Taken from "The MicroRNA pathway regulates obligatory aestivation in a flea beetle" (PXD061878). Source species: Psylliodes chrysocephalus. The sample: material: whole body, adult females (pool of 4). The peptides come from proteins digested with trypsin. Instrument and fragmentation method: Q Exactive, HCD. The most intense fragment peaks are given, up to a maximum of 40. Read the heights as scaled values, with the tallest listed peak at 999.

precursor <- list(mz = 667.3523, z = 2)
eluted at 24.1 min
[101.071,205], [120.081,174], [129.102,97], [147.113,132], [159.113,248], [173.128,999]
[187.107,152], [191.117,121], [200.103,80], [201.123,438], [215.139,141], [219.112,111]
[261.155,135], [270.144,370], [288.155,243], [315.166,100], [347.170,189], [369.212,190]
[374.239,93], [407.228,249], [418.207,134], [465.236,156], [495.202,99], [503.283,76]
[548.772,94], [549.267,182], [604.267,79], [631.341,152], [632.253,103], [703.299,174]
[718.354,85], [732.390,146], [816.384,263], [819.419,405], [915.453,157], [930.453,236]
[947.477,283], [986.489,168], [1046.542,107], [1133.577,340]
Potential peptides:
1. SISVQSTGAELNK (almost certain)
Modified residues: none | Chemical formula: C55H96N16O22 | Bonds covered: 10 of 12 | Taxon: Psylliodes chrysocephalus | Specificity: one end was not made by the enzyme | Order taken from the database: S1-I2, G8-A9
Peak labels: {"imm. Q": 101.071, "y(1)-18": 129.102, "y(1)": 147.113, "int(SV-28)": 159.113, "a(2)": 173.128, "int(SV)": 187.107, "b(2)": 201.123, "y(2)": 261.155, "b(3)-18": 270.144, "b(3)": 288.155, "int(SVQ)": 315.166, "b(4)-18": 369.212, "y(3)": 374.239, "y(9)-18^2+": 465.236, "y(4)": 503.283, "y(6)": 631.341, "y(7)": 732.390, "y(8)": 819.419, "y(9)-17": 930.453, "y(9)": 947.477, "y(10)": 1046.542, "y(11)": 1133.577}